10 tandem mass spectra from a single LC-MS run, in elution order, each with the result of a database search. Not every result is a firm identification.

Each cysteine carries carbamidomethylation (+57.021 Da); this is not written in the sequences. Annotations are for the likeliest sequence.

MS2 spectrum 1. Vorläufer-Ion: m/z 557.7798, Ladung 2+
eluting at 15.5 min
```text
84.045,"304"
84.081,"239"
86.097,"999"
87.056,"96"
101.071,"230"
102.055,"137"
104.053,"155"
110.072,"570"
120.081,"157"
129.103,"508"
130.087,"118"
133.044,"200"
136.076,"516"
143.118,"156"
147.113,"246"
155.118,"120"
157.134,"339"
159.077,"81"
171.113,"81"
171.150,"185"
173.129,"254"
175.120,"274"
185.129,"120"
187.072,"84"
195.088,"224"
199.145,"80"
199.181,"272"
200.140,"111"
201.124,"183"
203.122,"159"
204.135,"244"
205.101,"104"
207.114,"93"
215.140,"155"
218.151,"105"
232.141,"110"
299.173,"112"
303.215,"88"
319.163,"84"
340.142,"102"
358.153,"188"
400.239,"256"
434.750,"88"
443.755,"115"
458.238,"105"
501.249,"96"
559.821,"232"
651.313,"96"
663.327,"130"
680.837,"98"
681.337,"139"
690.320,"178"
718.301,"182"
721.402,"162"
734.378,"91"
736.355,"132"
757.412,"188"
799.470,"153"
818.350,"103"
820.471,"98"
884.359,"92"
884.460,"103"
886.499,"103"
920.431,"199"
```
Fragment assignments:
84.045,imm(E-18)
84.081,imm(K-17)
86.097,imm(L/I)
102.055,imm(E)
110.072,imm(H)
129.103,y1-18
130.087,y1-17
136.076,imm(Y)
147.113,y1
195.088,b2
204.135,y2
319.163,y3
340.142,b3-18
358.153,b3
757.412,y7
Candidate: HGYPVEIDGK
Probability correct: 99%

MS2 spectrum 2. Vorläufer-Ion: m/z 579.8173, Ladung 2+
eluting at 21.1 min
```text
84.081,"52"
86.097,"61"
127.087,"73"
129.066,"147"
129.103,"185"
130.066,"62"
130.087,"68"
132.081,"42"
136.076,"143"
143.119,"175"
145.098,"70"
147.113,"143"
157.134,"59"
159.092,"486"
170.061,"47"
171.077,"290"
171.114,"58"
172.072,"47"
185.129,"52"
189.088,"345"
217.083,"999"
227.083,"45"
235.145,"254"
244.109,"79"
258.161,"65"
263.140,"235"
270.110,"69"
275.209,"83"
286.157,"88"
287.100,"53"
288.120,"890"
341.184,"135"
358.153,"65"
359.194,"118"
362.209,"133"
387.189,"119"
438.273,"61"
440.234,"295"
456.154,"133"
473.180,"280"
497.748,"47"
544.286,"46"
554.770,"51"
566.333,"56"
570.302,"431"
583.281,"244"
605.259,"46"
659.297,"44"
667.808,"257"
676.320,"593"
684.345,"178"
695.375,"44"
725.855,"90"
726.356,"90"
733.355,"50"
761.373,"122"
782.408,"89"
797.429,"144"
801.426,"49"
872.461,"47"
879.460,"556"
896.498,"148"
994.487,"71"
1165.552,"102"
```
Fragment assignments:
86.097,imm(L/I)
136.076,imm(Y)
235.145,a2
263.140,b2
362.209,b3
570.302,y6
684.345,y7
797.429,y8
896.498,y9
Candidate: YVVLNPGPSGR
Probability correct: 90%

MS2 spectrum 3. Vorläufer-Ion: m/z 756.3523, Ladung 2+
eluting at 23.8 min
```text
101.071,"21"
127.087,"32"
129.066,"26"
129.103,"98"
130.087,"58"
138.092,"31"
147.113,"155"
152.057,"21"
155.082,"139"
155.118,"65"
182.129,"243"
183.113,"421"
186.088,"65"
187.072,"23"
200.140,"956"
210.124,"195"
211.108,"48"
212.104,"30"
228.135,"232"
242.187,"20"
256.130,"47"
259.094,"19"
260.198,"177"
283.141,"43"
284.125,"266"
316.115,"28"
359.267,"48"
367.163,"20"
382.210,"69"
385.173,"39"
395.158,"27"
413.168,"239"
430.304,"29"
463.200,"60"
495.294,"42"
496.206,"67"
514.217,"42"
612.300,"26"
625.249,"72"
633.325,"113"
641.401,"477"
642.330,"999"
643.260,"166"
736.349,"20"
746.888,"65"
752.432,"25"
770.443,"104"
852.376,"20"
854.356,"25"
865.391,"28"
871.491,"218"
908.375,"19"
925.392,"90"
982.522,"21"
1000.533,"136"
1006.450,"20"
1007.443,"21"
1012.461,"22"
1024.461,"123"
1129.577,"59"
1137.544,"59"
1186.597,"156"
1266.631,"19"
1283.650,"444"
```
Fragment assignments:
129.103,y1-18
130.087,y1-17
147.113,y1
186.088,b2
736.349,y8
865.391,y9
1012.461,y10
Candidate: ANVNTFEADASSASK
Probability correct: 90%
Probably mixed in: QVPGEETEPNAVIK/2 at m/z 755.89, with b2 228.135, y2 260.198, y3 359.267, b4 382.210, y4 430.304, y6 641.401, y7 770.443, y8 871.491, y9 1000.533, y10 1129.577, y11 1186.597, y12 1283.650

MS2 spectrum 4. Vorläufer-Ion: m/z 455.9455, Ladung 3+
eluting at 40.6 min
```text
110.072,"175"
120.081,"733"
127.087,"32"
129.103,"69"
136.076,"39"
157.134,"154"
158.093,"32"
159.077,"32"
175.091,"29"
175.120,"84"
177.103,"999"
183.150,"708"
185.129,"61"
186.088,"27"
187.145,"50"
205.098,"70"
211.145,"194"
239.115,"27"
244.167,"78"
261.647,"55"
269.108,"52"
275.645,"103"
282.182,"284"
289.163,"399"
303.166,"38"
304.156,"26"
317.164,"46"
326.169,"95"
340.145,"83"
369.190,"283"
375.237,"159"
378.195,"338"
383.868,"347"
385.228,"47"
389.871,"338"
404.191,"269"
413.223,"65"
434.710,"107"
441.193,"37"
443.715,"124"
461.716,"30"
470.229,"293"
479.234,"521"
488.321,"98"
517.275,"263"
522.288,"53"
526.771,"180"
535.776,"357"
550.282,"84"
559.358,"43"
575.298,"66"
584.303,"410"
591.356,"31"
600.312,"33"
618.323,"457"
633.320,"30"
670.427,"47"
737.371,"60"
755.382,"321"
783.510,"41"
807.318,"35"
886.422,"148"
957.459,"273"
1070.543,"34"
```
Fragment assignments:
129.103,y1-18
157.134,a2
185.129,b2
244.167,y2
591.356,y11^2
670.427,y6
783.510,y7
Candidate: ALGQNVINALKPK
Probability correct: 90%
Probably mixed in: DAKDFDDALSLR/3 at m/z 455.89, with y1 175.120, y3 375.237, y4 488.321, y5 559.358, b7 807.318

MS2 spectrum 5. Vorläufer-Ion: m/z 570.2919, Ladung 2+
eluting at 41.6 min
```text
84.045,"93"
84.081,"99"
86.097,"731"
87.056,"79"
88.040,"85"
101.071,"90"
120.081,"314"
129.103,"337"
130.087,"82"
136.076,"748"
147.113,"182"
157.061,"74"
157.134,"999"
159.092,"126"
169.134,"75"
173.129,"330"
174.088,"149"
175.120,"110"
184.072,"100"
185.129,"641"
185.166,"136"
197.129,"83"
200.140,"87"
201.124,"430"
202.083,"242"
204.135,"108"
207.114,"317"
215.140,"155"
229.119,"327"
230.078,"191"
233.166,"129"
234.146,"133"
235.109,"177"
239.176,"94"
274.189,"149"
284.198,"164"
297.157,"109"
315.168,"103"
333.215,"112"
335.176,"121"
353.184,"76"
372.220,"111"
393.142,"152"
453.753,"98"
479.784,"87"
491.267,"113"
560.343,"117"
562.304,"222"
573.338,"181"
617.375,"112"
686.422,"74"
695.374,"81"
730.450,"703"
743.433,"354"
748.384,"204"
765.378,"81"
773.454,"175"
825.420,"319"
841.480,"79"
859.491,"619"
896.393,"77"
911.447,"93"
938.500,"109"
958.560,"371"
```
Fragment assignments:
84.081,imm(K-17)
86.097,imm(L/I)
87.056,a1
88.040,imm(D)
129.103,y1-18
130.087,y1-17
136.076,imm(Y)
147.113,y1
174.088,a2
184.072,b2-18
202.083,b2
297.157,b3-18
315.168,b3
825.420,y7
938.500,y8
Candidate: NSIGYDLVMK
Probability correct: 90%

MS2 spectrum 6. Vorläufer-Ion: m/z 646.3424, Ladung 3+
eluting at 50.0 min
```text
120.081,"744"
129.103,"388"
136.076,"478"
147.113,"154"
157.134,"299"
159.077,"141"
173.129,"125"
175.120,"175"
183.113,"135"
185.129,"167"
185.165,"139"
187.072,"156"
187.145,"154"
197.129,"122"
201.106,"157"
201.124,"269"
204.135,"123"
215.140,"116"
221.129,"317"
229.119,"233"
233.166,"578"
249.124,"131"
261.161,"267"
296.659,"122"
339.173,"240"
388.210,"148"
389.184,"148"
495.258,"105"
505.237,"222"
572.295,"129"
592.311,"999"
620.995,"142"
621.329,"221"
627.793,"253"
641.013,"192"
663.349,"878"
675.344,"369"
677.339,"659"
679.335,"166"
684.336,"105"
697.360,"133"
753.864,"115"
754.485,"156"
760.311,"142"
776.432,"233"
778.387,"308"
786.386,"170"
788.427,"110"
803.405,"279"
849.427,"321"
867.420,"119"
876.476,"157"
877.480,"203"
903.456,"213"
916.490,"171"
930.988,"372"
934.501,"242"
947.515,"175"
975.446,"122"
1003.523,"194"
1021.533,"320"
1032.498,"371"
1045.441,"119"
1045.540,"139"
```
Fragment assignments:
120.081,imm(F)
129.103,y1-18
136.076,imm(Y)
147.113,y1
204.135,y2
296.659,y5^2
389.184,internal PYQ
495.258,y4
572.295,b11-18^2
592.311,y5
663.349,y6
776.432,y7
786.386,b7-17
803.405,b7
877.480,y8
916.490,b8
934.501,y9
1003.523,b9
1021.533,y10
Candidate: QDKINGFLSGTIAPYQGK
Probability correct: 99%

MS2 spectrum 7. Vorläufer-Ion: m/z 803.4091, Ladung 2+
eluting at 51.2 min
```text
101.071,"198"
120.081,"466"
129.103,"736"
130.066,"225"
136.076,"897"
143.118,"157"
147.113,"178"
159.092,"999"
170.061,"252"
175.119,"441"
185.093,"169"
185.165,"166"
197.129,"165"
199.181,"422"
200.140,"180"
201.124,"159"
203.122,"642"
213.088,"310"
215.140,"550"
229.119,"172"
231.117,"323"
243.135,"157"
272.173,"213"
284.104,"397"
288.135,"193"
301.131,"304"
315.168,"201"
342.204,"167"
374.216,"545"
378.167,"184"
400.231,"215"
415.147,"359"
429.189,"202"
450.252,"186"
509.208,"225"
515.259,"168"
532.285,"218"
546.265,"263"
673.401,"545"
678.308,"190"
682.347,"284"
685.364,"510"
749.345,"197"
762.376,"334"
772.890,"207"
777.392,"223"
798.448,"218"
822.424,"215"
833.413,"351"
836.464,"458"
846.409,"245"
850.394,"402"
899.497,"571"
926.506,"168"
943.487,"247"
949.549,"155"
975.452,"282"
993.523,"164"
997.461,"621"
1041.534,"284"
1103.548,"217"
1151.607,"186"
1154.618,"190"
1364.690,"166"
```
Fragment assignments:
101.071,imm(Q)
136.076,imm(Y)
175.119,y1
215.140,a2
243.135,b2
673.401,y6
682.347,y12^2
836.464,y7
949.549,y8
1151.607,y10
Candidate: EIPDSDLYGVQTLR
Probability correct: 90%
Probably mixed in: FSAM[Oxidation]LDQLGIDQPR/2 at m/z 803.90, with y2 272.173, y3 400.231, y4 515.259, y6 685.364, y7 798.448, y8 926.506, y9 1041.534, y10 1154.618

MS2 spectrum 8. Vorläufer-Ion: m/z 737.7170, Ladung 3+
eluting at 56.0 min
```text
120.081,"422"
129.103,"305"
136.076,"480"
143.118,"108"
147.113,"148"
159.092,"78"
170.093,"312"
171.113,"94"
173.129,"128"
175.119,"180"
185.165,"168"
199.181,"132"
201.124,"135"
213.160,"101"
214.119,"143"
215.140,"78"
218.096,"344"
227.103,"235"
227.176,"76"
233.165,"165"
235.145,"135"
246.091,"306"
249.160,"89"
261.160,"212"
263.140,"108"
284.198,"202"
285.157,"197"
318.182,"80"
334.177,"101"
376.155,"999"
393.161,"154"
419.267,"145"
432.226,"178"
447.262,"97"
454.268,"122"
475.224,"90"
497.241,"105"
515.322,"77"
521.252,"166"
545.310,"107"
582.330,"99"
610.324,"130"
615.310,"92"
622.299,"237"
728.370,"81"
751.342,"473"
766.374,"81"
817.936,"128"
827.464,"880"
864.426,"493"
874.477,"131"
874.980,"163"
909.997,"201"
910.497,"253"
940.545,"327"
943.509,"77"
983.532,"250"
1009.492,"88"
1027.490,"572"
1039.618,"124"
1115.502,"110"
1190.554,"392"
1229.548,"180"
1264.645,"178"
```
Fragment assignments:
120.081,imm(F)
129.103,y1-18
136.076,imm(Y)
147.113,y1
218.096,a2
246.091,b2
393.161,b3
817.936,y14^2
874.477,y15^2
874.980,y15^2 13C
909.997,y16^2
910.497,y16^2 13C
983.532,y17^2
1264.645,b11
Candidate: NMFALLEKPGYEKETEAIK
Probability correct: 90%

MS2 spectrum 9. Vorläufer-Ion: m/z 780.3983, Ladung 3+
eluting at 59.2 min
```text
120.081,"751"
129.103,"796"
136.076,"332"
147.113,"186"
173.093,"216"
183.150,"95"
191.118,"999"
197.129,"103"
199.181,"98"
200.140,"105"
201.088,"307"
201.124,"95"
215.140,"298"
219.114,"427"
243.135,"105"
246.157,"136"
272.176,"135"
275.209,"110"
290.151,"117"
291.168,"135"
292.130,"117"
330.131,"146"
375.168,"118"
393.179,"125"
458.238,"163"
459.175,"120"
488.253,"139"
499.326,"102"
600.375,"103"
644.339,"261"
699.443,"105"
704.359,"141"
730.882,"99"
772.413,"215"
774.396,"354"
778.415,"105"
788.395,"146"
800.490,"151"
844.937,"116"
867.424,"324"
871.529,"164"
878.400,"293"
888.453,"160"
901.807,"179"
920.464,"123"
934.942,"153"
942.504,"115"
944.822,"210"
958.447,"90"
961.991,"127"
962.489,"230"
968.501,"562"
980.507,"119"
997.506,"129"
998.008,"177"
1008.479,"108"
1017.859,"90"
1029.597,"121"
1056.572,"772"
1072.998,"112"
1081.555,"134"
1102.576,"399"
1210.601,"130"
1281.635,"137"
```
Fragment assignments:
129.103,y1-18
136.076,imm(Y)
147.113,y1
215.140,a2
243.135,b2
291.168,y3
375.168,internal KMD
488.253,internal KMDI
704.359,y7
774.396,prec-18^3
867.424,y8
920.464,y17^2
962.489,y9-18
980.507,y9
1081.555,y10
1210.601,y11
1281.635,y12
Candidate: EIEKMDIAKAETLYNAIDGSK
Probability correct: 99%
Probably mixed in: VKVGDGVIATSTLASAATVTPALAK/3 at m/z 781.12, with y5 499.326, y6 600.375, y7 699.443, y8 800.490, y9 871.529, y11 1029.597

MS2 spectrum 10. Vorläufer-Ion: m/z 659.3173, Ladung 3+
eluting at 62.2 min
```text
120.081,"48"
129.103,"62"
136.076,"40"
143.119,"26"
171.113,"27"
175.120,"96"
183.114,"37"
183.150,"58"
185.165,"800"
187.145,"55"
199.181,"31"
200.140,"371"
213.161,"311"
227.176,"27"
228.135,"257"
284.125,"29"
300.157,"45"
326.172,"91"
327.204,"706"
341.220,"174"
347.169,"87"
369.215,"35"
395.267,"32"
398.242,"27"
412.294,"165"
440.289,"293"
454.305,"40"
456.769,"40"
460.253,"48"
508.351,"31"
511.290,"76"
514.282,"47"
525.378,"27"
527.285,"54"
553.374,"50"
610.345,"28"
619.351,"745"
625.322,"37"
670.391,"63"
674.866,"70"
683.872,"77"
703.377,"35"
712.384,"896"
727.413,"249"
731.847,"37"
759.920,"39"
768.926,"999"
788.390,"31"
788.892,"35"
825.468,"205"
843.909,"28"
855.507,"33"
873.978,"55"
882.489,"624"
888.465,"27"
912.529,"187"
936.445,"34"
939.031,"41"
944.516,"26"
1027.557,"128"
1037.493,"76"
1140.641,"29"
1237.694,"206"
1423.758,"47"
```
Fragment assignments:
120.081,imm(F)
129.103,y1-18
731.847,y13^2
788.390,y14^2
788.892,y14^2 13C
843.909,y15-17^2
936.445,y17-17^2
Candidate: SGQQLDGLIHMGNFAEMK
Probability correct: 60%
Probably mixed in: VINILGEPIDGKGPIIGDR/3 at m/z 659.38, with y1 175.120, b2 213.161, b3 327.204, y3 347.169, b4 440.289, y4 460.253, b5 553.374, y6 670.391, y7 727.413, y8 855.507, y9 912.529, y10 1027.557, y11 1140.641, y12 1237.694, y14 1423.758

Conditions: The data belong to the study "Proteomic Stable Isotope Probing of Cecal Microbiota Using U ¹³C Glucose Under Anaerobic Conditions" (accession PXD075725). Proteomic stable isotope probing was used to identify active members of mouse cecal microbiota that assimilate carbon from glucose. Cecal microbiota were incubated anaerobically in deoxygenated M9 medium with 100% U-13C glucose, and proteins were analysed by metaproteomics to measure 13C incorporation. Recorded for this sample: organism: mouse cecal microbiota; treatment: 100% U-13C glucose labelling; medium: deoxygenated M9 medium with 0.3 g/L sodium thioglycolate; setting: anaerobic incubation. Proteins were digested with trypsin. Fragment spectra were generated by HCD and measured on Orbitrap Fusion Lumos.